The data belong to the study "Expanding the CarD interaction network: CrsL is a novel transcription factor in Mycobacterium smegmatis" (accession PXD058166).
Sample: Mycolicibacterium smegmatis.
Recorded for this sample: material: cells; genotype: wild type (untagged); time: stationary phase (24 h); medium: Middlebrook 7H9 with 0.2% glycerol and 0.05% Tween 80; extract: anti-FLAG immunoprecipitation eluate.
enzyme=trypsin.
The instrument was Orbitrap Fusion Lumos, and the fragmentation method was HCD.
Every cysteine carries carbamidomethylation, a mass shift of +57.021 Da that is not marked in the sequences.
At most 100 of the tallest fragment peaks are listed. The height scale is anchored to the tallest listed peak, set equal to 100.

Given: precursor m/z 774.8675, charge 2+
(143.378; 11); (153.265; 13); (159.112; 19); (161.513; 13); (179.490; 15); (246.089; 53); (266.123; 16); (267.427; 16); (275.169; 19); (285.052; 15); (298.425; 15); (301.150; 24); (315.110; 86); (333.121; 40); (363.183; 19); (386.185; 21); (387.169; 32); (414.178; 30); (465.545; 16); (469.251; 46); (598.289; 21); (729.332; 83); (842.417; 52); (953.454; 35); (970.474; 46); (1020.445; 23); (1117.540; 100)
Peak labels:
275.169	y2 +QK
469.251	y4 +GH
598.289	y5 +E
729.332	y6 +M
842.417	y7 +I
970.474	y8 +Q
1117.540	y9 +F
246.089	b2 +MN
333.121	b3 +S
953.454	y8-NH3
315.110	b3-H2O
414.178	b4-H2O
266.123	int(HQ)
301.150	int(NSV)
Putative IDs:
- MNSVFQIMEGHQK: very strong
Mods: none
Formula: C66H105N19O20S2
Theoretical neutral mass: 1547.7225 Da
Mass error: -1.3 ppm
Intensity explained: 74%
Neutral mass: 1547.720 Da